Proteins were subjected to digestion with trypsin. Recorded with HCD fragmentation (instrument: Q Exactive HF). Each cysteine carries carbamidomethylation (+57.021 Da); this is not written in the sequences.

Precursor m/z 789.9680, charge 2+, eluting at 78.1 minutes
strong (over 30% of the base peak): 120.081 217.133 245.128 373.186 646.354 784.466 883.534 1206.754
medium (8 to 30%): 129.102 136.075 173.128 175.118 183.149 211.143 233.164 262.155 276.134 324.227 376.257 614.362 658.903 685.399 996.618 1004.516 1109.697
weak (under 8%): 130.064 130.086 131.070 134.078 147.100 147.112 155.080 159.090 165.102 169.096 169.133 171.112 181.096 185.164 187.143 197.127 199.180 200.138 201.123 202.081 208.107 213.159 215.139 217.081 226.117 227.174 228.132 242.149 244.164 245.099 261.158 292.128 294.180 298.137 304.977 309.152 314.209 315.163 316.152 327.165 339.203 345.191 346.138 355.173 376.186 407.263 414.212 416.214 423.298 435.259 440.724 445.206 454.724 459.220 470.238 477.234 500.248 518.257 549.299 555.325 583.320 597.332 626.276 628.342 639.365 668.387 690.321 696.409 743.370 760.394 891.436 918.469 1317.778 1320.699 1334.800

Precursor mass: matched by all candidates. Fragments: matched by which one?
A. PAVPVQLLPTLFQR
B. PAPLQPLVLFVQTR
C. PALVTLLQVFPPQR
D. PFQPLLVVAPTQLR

D, peptide PFQPLLVVAPTQLR.

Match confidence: 99%
Assignments: 120.081 (Imm-F); 169.096 (internal-AP); 171.112 (internal-VA); 175.118 (y(1)); 183.149 (internal-PL-CO); 185.164 (internal-LV-CO); 199.180 (internal-LL-CO); 211.143 (internal-PL); 213.159 (internal-LV); 217.133 (a(2)); 226.117 (internal-QP); 227.174 (internal-LL); 242.149 (internal-QL); 245.128 (b(2)); 276.134 (internal-FQ); 324.227 (internal-PLL); 327.165 (internal-PTQ); 339.203 (internal-QPL); 345.191 (a(3)); 355.173 (b(3)-H2O); 373.186 (b(3)); 423.298 (internal-PLLV); 470.238 (b(4)); 555.325 (a(5)); 583.320 (b(5)); 597.332 (y(5)-NH3); 614.362 (y(5)); 658.903 (y(12)-H2O++); 685.399 (y(6)); 696.409 (b(6)); 784.466 (y(7)); 883.534 (y(8)); 996.618 (y(9)); 1109.697 (y(10)); 1206.754 (y(11)); 1317.778 (y(12)-NH3); 1334.800 (y(12))